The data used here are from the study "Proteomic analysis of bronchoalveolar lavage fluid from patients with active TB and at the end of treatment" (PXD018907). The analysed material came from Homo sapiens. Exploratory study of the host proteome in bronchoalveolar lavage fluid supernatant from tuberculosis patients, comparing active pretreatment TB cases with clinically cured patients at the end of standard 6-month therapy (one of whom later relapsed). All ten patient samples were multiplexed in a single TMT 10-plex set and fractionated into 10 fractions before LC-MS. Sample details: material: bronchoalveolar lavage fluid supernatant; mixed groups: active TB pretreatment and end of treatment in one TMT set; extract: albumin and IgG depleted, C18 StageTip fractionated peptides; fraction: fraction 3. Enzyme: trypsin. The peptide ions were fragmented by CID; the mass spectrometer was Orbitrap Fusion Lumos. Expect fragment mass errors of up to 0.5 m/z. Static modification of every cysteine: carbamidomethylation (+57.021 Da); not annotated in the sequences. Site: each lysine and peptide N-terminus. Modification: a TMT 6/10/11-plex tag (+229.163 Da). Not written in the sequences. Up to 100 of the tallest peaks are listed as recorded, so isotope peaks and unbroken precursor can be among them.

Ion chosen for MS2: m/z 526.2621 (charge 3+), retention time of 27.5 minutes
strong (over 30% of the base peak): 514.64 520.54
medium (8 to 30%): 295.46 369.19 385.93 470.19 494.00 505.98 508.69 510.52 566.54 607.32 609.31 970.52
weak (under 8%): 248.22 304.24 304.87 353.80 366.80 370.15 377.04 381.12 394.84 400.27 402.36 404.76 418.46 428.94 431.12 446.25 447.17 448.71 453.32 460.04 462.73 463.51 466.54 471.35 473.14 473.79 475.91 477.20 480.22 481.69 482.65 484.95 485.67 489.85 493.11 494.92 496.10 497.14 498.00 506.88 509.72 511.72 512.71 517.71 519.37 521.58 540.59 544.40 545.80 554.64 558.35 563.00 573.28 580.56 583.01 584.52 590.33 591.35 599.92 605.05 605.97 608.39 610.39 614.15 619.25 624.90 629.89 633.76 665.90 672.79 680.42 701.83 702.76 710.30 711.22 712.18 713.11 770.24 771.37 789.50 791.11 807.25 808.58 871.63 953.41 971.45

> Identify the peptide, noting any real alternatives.
SEYPTYHTHGR (0.99)

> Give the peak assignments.
369.19 y3, 385.93 y6²⁺, 446.25 b2, 470.19 y4, 471.35 y4 isotope, 520.54 precursor-H2O³⁺, 566.54 y9²⁺, 607.32 y5, 608.39 y5 isotope, 609.31 b3, 610.39 b3 isotope, 970.52 b6, 971.45 b6 isotope